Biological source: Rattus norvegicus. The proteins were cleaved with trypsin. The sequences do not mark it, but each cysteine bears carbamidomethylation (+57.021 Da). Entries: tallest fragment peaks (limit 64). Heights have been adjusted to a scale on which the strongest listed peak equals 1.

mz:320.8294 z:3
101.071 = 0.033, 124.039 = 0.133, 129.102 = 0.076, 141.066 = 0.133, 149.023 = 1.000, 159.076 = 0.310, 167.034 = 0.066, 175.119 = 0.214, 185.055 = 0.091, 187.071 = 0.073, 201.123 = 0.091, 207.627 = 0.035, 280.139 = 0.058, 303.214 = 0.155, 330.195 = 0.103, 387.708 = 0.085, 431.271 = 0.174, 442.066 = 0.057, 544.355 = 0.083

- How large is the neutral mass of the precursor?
  Result 959.466 Da; calc: (m/z − 1.00728) × 3.

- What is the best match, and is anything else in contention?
  DADDLQKR, 99%

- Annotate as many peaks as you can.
  101.071: imm. Q; 159.076: a2; 175.119: y1; 187.071: b2; 207.627: y3-NH3^2; 303.214: y2; 330.195: y5^2; 387.708: y6^2; 431.271: y3; 544.355: y4

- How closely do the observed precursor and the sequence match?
  The deviation from the calculated m/z of 320.8297 is -0.9 ppm.